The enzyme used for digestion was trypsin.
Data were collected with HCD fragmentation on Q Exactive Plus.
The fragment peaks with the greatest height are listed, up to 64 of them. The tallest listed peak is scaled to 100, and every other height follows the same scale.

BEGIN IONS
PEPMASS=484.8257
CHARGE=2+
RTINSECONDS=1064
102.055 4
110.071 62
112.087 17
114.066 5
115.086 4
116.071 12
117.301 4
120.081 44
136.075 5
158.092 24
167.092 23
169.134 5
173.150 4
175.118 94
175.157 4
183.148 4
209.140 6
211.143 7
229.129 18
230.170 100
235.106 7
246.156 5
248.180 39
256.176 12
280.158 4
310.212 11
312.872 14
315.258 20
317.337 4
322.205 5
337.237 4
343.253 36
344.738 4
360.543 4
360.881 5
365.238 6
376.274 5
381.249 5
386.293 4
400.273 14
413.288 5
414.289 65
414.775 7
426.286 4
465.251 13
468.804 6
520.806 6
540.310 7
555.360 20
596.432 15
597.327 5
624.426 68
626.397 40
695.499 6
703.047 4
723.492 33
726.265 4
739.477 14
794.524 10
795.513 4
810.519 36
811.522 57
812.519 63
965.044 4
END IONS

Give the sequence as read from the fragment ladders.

Charge 2+ and m/z 484.8257 put the neutral mass of the precursor at 967.637 Da.

The y-ion series, read from the C-terminus, with a start of 19.018 (water plus a proton):
y1 175.118: +156.100 = R
y2 246.156: +71.038 = A
y? 555.360: +309.204 = a gap, not read here
y? 626.397: +71.037 = A
Whole peptide (MH+) minus the last y ion: 342.25 = L/I with the terminal +229.16

Reading from the N-terminal end, the b series starts at a proton (1.007):
b1 343.253: +342.246 = L/I with the terminal +229.16
b2 414.289: +71.036 = A
b4 624.426: +210.137 = possibly L/I + P
b5 723.492: +99.066 = V
b6 794.524: +71.032 = A
Final b -> MH+ less water: 156.11 = R

That gives [TMT6plex]-LA<gap 210.137>VAR; these steps do not settle the rest. Each L may be isoleucine.

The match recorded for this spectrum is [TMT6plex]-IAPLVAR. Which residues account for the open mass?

The gap of 210.137 is PL, calculated 210.137.
The peptide's calculated mass is 967.638 Da.

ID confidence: very likely, 95%
Assigned peaks:
175.118  y1
246.156  y2
555.360  y5
626.397  y6
343.253  b1
414.289  b2
624.426  b4
723.492  b5
794.524  b6
158.092  y1-17
229.129  y2-17
315.258  a1
386.293  a2
596.432  a4
695.499  a5
310.212  int PLV
381.249  int APLV
112.087  imm(R-17)
230.170  whole tag